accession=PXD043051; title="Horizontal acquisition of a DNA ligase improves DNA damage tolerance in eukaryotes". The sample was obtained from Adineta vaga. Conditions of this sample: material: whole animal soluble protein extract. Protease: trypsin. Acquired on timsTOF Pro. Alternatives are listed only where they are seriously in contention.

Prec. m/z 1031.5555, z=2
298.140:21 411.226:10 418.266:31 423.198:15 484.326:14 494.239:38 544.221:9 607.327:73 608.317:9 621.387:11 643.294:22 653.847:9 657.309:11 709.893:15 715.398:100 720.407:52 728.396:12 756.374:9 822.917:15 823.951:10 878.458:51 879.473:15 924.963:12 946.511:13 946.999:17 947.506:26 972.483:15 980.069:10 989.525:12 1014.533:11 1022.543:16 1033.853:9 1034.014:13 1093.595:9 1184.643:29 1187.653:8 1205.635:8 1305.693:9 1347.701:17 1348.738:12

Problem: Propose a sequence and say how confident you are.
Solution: AVHDAILHDLVYPAEITGK
Assignment confidence: 0.99

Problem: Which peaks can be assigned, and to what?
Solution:
418.266: y4
715.398: y7 +PAE
878.458: y8 +Y
1205.635: y11 +DLV
728.396: y13 2+ +LH
946.511: y17 2+
423.198: b4
494.239: b5 +A
607.327: b6 +I
720.407: b7 +L
972.483: b9 +HD
1184.643: b11 +LV
1347.701: b12 +Y
822.917: b15 2+ +PAE
879.473: b16 2+ +I
1187.653: y11-H2O
1022.543: parent-H2O 2+
298.140: int. PAE
411.226: int. PAEI

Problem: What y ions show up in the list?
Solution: y4, y7, y8, y11, y13 and y17.